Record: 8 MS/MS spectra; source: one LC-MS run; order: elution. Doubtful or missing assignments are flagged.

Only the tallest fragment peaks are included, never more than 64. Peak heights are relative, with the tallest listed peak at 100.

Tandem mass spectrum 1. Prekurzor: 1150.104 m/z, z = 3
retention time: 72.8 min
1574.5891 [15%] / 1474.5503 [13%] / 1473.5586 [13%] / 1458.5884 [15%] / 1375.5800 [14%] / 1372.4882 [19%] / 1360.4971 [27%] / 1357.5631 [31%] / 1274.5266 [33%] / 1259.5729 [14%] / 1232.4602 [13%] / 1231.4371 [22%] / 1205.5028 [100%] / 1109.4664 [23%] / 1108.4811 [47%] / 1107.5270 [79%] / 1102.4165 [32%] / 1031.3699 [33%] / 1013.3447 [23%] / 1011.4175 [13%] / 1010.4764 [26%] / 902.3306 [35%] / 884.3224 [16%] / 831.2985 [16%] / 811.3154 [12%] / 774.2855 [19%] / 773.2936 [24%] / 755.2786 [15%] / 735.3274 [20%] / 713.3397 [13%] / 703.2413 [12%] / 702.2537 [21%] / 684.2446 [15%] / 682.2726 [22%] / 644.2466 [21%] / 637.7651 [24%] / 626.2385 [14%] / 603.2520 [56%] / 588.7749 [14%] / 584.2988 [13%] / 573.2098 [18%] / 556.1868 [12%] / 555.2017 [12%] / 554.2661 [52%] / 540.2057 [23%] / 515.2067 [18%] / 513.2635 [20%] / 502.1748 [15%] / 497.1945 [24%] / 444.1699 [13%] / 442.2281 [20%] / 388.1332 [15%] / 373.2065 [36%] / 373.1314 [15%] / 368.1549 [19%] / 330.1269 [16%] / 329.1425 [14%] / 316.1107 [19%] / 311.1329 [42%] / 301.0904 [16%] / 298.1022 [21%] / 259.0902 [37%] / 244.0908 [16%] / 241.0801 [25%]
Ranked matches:
1. EAQGEEEEEAEEGGEEAATTS(+79.97)PPAEEAAS(+79.97)PEK, probability 99%
Theoretical neutral mass: 3447.2924 Da
Bonds covered: 19 of 31
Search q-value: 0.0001
Order taken from the database: E1-Q3, G4-E5, E15-A18, A24-E25, P30-K32
Peak identities: 373.21 (y3) | 540.21 (y4) | 682.27 (y6) | 811.32 (y7) | 1011.42 (y9) | 1205.50 (y11) | 603.25 (y11 2+) | 1372.49 (y12) | 1473.56 (y13) | 1574.59 (y14) | 329.14 (b3) | 515.21 (b5) | 644.25 (b6) | 773.29 (b7) | 902.33 (b8) | 1031.37 (b9) | 1102.42 (b10) | 1231.44 (b11) | 1360.50 (b12) | 1474.55 (b14) | 442.23 (y4-H3PO4) | 513.26 (y5-H3PO4) | 584.30 (y6-H3PO4) | 713.34 (y7-H3PO4) | 1010.48 (y10-H3PO4) | 1107.53 (y11-H3PO4) | 554.27 (y11-H3PO4 2+) | 1274.53 (y12-H3PO4) | 637.77 (y12-H3PO4 2+) | 1375.58 (y13-H3PO4) | 311.13 (b3-H2O) | 368.15 (b4-H2O) | 497.19 (b5-H2O) | 626.24 (b6-H2O) | 755.28 (b7-H2O) | 884.32 (b8-H2O) | 1013.34 (b9-H2O) | 241.08 (EE-H2O internal) | 244.09 (EGG internal) | 259.09 (EE internal) | 298.10 (GEE-H2O internal) | 316.11 (GEE internal) | 330.13 (EEA internal) | 373.13 (EEGG internal) | 388.13 (EEE internal) | 444.17 (QGEE internal)

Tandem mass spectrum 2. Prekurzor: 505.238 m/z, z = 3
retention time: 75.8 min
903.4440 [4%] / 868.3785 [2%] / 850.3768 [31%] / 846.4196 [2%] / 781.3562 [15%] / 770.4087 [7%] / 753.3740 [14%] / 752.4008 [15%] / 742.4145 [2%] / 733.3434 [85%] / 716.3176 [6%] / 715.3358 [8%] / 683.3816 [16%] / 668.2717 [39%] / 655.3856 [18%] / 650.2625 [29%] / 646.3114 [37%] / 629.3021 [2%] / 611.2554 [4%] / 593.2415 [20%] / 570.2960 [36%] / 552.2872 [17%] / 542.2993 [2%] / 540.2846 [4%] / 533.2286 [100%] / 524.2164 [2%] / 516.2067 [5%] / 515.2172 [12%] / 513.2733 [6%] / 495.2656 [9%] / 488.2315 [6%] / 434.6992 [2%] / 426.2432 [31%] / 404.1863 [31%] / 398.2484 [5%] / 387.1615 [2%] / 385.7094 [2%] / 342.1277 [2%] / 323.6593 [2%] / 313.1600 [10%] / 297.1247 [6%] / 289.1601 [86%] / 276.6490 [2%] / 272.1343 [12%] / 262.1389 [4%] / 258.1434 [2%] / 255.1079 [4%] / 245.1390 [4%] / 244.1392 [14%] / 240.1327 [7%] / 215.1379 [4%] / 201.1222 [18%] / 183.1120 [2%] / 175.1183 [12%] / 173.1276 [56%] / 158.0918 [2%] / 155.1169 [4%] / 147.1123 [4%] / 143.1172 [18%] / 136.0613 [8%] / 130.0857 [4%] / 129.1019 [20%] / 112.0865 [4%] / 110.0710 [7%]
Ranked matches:
1. RSS(+79.97)ISGISLEDNR, probability 85%
2. RS(+79.97)SISGISLEDNR, probability 15%
Localization is not certain.
Theoretical neutral mass: 1512.6934 Da
Bonds covered: 11 of 12
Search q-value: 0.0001
Order taken from the database: R1-S2
Peak identities, taking the likeliest candidate: 175.12 (y1) | 289.16 (y2) | 404.19 (y3) | 533.23 (y4) | 646.31 (y5) | 323.66 (y5 2+) | 733.34 (y6) | 846.42 (y7) | 903.44 (y8) | 552.29 (y10 2+) | 244.14 (b2) | 524.22 (b4) | 611.26 (b5) | 668.27 (b6) | 781.36 (b7) | 434.70 (b8 2+) | 158.09 (y1-NH3) | 272.13 (y2-NH3) | 387.16 (y3-NH3) | 515.22 (y4-H2O) | 516.21 (y4-NH3) | 715.34 (y6-H2O) | 716.32 (y6-NH3) | 313.16 (b3-H3PO4) | 426.24 (b4-H3PO4) | 513.27 (b5-H3PO4) | 593.24 (b5-H2O) | 297.12 (b5-H2O 2+) | 570.30 (b6-H3PO4) | 650.26 (b6-H2O) | 683.38 (b7-H3PO4) | 770.41 (b8-H3PO4) | 850.38 (b8-H2O) | 385.71 (b8-H3PO4 2+) | 173.13 (IS-CO internal) | 183.11 (IS-H2O internal) | 201.12 (IS internal) | 240.13 (ISG-H2O internal) | 258.14 (ISG internal) | 112.09 (imm R-NH3)

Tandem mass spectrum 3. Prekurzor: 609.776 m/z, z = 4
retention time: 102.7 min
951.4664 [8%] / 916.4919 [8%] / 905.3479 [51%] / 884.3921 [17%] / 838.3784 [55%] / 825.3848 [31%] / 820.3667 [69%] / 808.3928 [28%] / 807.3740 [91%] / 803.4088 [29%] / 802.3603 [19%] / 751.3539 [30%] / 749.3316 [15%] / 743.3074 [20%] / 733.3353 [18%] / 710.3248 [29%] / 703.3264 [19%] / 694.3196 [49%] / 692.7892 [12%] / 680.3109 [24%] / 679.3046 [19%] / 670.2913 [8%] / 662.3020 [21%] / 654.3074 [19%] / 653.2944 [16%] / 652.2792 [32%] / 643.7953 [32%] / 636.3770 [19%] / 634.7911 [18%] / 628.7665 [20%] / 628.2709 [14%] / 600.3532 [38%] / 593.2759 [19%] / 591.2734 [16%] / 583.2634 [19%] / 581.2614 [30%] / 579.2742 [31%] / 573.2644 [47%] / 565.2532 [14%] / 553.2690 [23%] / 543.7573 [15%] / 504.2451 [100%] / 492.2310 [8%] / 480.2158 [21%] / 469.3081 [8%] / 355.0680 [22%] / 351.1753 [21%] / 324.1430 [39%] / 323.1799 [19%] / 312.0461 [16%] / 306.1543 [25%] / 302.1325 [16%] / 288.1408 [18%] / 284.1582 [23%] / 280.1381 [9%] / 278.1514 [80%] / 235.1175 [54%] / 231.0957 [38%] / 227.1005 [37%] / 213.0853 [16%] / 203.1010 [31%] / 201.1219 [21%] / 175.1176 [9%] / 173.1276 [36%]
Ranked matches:
1. APHWTSASLTEAAAHPHS(+79.97)PEMK, probability 99%
Theoretical neutral mass: 2435.0729 Da
Bonds covered: 12 of 21
Order taken from the database: A1-H3, A12-H15, P16-S18, P19-E20, M21-K22
Peak identities: 278.15 (y2) | 504.25 (y4) | 905.35 (y7) | 628.27 (y11 2+) | 692.79 (y12 2+) | 743.31 (y13 2+) | 306.15 (b3) | 492.23 (b4) | 593.28 (b5) | 680.31 (b6) | 751.35 (b7) | 838.38 (b8) | 951.47 (b9) | 591.27 (b11 2+) | 573.26 (y5-H3PO4) | 710.32 (y6-H3PO4) | 807.37 (y7-H3PO4) | 543.76 (y10-H3PO4 2+) | 579.27 (y11-H3PO4 2+) | 643.80 (y12-H3PO4 2+) | 694.32 (y13-H3PO4 2+) | 288.14 (b3-H2O) | 662.30 (b6-H2O) | 733.34 (b7-H2O) | 820.37 (b8-H2O) | 173.13 (SL-CO internal) | 201.12 (SL internal) | 203.10 (TE-CO internal) | 213.09 (TE-H2O internal) | 227.10 (PE internal) | 231.10 (TE internal) | 235.12 (PH internal) | 280.14 (AAH internal) | 302.13 (TEA internal) | 324.14 (HW internal) | 351.18 (AAAH internal) | 628.77 (y11 2+ isotope)

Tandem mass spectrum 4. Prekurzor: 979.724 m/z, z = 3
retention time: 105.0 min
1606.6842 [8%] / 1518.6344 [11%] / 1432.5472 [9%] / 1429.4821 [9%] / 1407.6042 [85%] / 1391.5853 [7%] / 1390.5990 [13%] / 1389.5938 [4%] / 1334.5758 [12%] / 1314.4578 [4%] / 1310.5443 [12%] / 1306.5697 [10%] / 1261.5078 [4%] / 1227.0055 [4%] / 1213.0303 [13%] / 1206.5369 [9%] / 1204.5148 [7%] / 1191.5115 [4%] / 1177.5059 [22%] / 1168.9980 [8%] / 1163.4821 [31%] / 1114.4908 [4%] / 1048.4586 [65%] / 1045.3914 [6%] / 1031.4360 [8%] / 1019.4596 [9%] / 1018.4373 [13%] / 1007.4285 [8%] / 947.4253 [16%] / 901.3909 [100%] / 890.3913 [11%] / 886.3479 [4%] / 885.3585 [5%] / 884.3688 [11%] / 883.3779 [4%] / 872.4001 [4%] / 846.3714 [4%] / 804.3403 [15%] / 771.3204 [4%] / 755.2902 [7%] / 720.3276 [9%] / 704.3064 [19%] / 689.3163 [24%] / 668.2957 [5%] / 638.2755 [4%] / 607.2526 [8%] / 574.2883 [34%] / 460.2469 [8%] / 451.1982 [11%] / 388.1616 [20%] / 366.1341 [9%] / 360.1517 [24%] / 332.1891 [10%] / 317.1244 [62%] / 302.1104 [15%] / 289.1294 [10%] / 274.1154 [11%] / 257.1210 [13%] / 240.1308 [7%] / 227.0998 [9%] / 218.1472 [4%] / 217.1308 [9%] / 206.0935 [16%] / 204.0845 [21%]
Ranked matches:
1. MGQAGS(+79.97)TIS(+79.97)NSHAQPFDFPDDNQNAK, probability 55%
2. MGQAGS(+79.97)TISNS(+79.97)HAQPFDFPDDNQNAK, probability 30%
Localization is not certain.
Peak identities, taking the likeliest candidate: 218.15 (y2) | 332.19 (y3) | 460.25 (y4) | 574.29 (y5) | 689.32 (y6) | 804.34 (y7) | 901.39 (y8) | 451.20 (y8 2+) | 1048.46 (y9) | 1163.48 (y10) | 1310.54 (y11) | 1407.60 (y12) | 704.31 (y12 2+) | 1606.68 (y14) | 317.12 (b3) | 388.16 (b4) | 883.38 (y8-H2O) | 884.37 (y8-NH3) | 1031.44 (y9-NH3) | 1389.59 (y12-H2O) | 1518.63 (y13-NH3) | 1007.43 (y18-H3PO4 2+) | 1114.49 (y20-H3PO4 2+) | 1432.55 (b14-H3PO4) | 289.13 (a3) | 257.12 (GQA internal) | 360.15 (PFD internal)

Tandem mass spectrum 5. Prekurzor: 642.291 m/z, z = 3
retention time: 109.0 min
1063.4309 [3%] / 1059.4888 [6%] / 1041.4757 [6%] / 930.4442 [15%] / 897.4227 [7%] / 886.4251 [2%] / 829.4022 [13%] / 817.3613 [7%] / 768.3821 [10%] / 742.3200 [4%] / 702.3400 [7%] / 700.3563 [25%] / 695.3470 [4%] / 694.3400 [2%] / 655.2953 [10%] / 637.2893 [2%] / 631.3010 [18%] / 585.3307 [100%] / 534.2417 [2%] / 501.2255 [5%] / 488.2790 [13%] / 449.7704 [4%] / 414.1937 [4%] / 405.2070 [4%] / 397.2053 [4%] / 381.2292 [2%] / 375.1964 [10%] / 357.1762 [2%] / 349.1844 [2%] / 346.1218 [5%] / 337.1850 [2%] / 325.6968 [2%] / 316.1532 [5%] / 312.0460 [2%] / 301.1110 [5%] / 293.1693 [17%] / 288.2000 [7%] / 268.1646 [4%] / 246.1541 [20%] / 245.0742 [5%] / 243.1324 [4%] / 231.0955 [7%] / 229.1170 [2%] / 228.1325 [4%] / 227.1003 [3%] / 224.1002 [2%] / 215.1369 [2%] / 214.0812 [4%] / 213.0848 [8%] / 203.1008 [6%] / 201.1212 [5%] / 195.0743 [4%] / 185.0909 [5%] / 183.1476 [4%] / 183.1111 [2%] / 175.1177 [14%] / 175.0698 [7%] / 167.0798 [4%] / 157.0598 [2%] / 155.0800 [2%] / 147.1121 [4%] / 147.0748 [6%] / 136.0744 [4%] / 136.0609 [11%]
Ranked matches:
1. SSGSLS(+79.97)PGLETEDPLEAR, probability 75%
2. SSGS(+79.97)LSPGLETEDPLEAR, probability 15%
Localization is not certain.
Peak identities, taking the likeliest candidate: 175.12 (y1) | 246.15 (y2) | 375.20 (y3) | 488.28 (y4) | 585.33 (y5) | 293.17 (y5 2+) | 700.36 (y6) | 829.40 (y7) | 930.44 (y8) | 1059.49 (y9) | 175.07 (b2) | 1041.48 (y9-H2O) | 157.06 (b2-H2O) | 214.08 (b3-H2O) | 301.11 (b4-H2O) | 414.19 (b5-H2O) | 501.23 (b6-H3PO4) | 655.30 (b8-H3PO4) | 768.38 (b9-H3PO4) | 897.42 (b10-H3PO4) | 147.07 (a2) | 155.08 (PG internal) | 183.11 (SL-H2O internal) | 185.09 (DP-CO internal) | 201.12 (SL internal) | 203.10 (ET-CO internal) | 213.08 (DP internal) | 215.14 (LE-CO internal) | 231.10 (ET internal) | 243.13 (LE internal) | 245.07 (ED internal) | 268.16 (PGL internal) | 346.12 (TED internal) | 397.21 (PGLE internal)
Likely interfering peptide: VQEEFDIDMDAPETER (3+), giving 228.13 (b2) | 357.18 (b3) | 405.21 (y3) | 631.30 (y5) | 702.34 (y6) | 817.36 (y7) | 1063.43 (y9)

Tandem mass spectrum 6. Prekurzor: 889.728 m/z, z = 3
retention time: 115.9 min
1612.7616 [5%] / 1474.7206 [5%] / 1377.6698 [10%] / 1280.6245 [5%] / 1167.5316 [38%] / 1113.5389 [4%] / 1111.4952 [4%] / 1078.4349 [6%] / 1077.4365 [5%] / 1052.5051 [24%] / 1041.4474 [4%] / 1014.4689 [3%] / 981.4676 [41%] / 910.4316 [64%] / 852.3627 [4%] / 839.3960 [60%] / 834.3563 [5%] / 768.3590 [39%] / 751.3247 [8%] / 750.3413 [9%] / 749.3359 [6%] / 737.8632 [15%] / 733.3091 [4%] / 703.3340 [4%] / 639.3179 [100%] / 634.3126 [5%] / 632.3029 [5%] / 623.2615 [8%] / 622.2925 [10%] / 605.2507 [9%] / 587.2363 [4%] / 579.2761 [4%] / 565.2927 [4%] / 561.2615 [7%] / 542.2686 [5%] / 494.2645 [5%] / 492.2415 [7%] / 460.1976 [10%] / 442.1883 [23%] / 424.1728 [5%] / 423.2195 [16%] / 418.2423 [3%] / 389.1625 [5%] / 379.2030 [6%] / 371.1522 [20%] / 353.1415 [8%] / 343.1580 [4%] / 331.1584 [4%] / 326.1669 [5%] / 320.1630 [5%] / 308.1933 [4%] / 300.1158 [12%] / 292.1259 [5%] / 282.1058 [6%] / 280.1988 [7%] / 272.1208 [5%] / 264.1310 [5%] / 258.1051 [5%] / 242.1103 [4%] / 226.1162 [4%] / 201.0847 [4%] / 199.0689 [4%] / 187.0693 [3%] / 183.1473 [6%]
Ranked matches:
1. ESTAAYQTSSS(+79.97)PPIDAAAAEPYGFR, probability 55%
2. ESTAAYQTSS(+79.97)SPPIDAAAAEPYGFR, probability 25%
3. ESTAAYQTS(+79.97)SSPPIDAAAAEPYGFR, probability 15%
Localization is not certain.
Peak identities, taking the likeliest candidate: 379.20 (y3) | 542.27 (y4) | 639.32 (y5) | 320.16 (y5 2+) | 768.36 (y6) | 839.40 (y7) | 910.43 (y8) | 981.47 (y9) | 1052.51 (y10) | 1167.53 (y11) | 1280.62 (y12) | 1377.67 (y13) | 1474.72 (y14) | 737.86 (y14 2+) | 389.16 (b4) | 460.20 (b5) | 623.26 (b6) | 751.32 (b7) | 852.36 (b8) | 622.29 (y5-NH3) | 632.30 (y12-NH3 2+) | 199.07 (b2-H2O) | 300.12 (b3-H2O) | 371.15 (b4-H2O) | 442.19 (b5-H2O) | 605.25 (b6-H2O) | 733.31 (b7-H2O) | 834.36 (b8-H2O) | 187.07 (DA internal) | 201.08 (AE internal) | 258.11 (DAA internal) | 264.13 (YQ-CO internal) | 272.12 (AAE internal) | 292.13 (YQ internal) | 308.19 (PPI internal) | 326.17 (PID internal) | 331.16 (STAA internal) | 343.16 (AAAE internal) | 423.22 (PPID internal) | 565.29 (PPIDAA internal)

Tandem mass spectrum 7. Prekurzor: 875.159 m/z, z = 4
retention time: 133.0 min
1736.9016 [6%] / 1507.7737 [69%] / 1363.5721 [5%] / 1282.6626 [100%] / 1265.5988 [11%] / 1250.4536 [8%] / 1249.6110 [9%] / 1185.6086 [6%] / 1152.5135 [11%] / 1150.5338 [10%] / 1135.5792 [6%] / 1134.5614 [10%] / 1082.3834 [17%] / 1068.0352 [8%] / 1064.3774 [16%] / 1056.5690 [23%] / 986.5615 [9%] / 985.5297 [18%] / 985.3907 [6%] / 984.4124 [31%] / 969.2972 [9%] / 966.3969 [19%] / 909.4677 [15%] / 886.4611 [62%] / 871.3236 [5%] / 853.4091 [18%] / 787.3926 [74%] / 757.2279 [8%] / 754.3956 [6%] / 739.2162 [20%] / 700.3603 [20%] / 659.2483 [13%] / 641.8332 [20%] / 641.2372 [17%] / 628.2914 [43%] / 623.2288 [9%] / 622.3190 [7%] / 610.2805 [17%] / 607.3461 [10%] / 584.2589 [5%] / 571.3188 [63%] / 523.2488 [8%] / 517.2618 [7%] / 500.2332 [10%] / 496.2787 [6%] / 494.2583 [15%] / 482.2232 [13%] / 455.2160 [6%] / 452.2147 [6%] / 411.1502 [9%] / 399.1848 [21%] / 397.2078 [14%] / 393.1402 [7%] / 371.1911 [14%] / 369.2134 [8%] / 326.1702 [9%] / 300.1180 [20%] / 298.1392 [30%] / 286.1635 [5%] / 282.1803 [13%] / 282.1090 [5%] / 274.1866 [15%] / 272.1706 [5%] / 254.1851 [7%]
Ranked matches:
1. EES(+79.97)TETPDIPAIPSDVTQPQPEAVVSEPAEVR, probability 50%
2. EEST(+79.97)ETPDIPAIPSDVTQPQPEAVVSEPAEVR, probability 25%
3. EESTET(+79.97)PDIPAIPSDVTQPQPEAVVSEPAEVR, probability 20%
Localization is not certain.
Peak identities, taking the likeliest candidate: 274.19 (y2) | 571.32 (y5) | 286.16 (y5 2+) | 700.36 (y6) | 787.39 (y7) | 886.46 (y8) | 985.53 (y9) | 1056.57 (y10) | 1185.61 (y11) | 1282.66 (y12) | 641.83 (y12 2+) | 1507.77 (y14) | 754.40 (y14 2+) | 1068.04 (y20 2+) | 757.23 (b6) | 1082.38 (b9) | 1363.57 (b12) | 909.47 (y17-H2O 2+) | 659.25 (b6-H3PO4) | 739.22 (b6-H2O) | 871.32 (b8-H3PO4) | 984.41 (b9-H3PO4) | 1064.38 (b9-H2O) | 1152.51 (b11-H3PO4) | 1265.60 (b12-H3PO4) | 282.11 (PSD-H2O internal) | 282.18 (IPA internal) | 298.14 (PEA internal) | 300.12 (PSD internal) | 326.17 (PDI internal) | 369.21 (AIPS internal) | 397.21 (DIPA internal) | 399.18 (PSDV internal) | 452.21 (PQPE internal) | 494.26 (PDIPA internal) | 496.28 (PEAVV internal) | 500.23 (PSDVT internal) | 523.25 (PQPEA internal) | 607.35 (PDIPAI internal) | 622.32 (PQPEAV internal) | 628.29 (PSDVTQ internal)

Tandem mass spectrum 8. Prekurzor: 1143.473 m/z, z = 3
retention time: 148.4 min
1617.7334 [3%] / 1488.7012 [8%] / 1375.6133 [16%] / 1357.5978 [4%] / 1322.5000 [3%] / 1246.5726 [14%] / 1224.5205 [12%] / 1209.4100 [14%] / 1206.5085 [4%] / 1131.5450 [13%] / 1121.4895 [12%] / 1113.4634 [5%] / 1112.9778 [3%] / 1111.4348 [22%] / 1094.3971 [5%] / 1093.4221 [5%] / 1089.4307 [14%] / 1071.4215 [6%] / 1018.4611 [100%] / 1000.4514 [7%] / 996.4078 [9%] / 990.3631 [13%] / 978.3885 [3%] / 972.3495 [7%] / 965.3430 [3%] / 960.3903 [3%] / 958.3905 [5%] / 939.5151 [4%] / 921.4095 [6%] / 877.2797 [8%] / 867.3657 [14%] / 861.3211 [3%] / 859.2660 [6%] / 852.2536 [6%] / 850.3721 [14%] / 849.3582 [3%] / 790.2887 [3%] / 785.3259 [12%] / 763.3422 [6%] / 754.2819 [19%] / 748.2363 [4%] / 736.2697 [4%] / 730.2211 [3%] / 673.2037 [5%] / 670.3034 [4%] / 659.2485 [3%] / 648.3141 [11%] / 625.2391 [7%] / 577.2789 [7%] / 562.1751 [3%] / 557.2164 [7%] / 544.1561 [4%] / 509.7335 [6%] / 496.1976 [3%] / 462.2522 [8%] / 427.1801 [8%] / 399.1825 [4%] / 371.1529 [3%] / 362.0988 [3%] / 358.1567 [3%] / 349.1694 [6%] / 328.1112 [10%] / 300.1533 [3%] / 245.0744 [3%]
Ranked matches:
1. EAMDDEGELVPDDVS(+79.97)EEIEDLPASDADLDSK, probability 99%
Theoretical neutral mass: 3427.3909 Da
Bonds covered: 18 of 30
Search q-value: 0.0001
Order taken from the database: E1-D5, E6-G7, P11-E16, D29-K31
Peak identities: 349.17 (y3) | 462.25 (y4) | 577.28 (y5) | 648.31 (y6) | 763.34 (y7) | 850.37 (y8) | 921.41 (y9) | 1018.46 (y10) | 509.73 (y10 2+) | 1131.55 (y11) | 1246.57 (y12) | 1375.61 (y13) | 1488.70 (y14) | 1617.73 (y15) | 562.18 (b5) | 748.24 (b7) | 877.28 (b8) | 990.36 (b9) | 1089.43 (b10) | 1000.45 (y10-H2O) | 1357.60 (y13-H2O) | 1121.49 (y21-H3PO4 2+) | 673.20 (b6-H2O) | 859.27 (b8-H2O) | 972.35 (b9-H2O) | 1071.42 (b10-H2O) | 245.07 (DE internal) | 300.15 (GEL internal) | 328.11 (PDD internal) | 358.16 (IED internal) | 362.10 (MDD internal) | 371.15 (PASD internal) | 427.18 (VPDD internal) | 557.22 (PASDAD internal)

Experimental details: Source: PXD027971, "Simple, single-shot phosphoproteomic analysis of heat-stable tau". The study covers Macaca mulatta and Rattus norvegicus. Heat-stable (boiled, high salt, beta-mercaptoethanol) brain lysate; DTT or TCEP reduction, iodoacetamide alkylation, trypsin digestion, C18 desalting; total or TiO2-enriched phosphopeptides; nanoAcquity C18 140 min gradient, Q Exactive Plus, top-20 DDA HCD. Cleavage enzyme: trypsin.